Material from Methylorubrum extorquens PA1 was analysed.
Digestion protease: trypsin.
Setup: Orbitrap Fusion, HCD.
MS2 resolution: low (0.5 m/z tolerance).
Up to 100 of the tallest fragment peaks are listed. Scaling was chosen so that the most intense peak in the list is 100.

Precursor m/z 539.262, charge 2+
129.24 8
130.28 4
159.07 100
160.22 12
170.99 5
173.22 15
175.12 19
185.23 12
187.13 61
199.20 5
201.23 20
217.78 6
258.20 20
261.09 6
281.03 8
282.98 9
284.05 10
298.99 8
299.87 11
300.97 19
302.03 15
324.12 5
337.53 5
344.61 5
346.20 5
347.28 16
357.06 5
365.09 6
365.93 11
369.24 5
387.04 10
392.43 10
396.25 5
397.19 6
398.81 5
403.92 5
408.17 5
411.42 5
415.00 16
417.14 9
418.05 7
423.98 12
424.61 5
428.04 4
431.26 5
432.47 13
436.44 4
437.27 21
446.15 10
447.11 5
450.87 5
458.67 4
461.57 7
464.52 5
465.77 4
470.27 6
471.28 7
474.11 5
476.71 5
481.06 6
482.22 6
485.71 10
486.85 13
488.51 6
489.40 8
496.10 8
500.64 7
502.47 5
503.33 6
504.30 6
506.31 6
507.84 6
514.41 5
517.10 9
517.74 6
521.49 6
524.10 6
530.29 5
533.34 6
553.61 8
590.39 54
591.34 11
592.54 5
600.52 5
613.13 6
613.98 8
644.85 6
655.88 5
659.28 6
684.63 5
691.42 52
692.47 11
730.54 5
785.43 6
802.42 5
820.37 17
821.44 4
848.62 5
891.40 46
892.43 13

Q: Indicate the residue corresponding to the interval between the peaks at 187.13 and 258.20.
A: The gap amounts to 71.07; the matching residue is alanine (A) at residue mass 71.04.

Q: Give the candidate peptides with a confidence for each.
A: SVAETGSVGDR
ID confidence: confident, 99%

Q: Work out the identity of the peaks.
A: 159.07 = a2+; 175.12 = y1+; 187.13 = b2+; 258.20 = b3+; 347.28 = y3+; 369.24 = b4-H2O+; 446.15 = y4+ or y9++; 470.27 = b5-H2O+; 533.34 = y5+; 590.39 = y6+; 591.34 = y6+ 13C; 691.42 = y7+; 692.47 = y7+ 13C; 802.42 = y8-H2O+; 820.37 = y8+; 821.44 = y8+ 13C; 891.40 = y9+; 892.43 = y9+ 13C

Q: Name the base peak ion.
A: What appears at m/z 159.07 is a2+, namely the first 2 residues (SV), charge 1+, minus CO.

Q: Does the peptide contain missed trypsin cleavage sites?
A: Missed cleavages: none.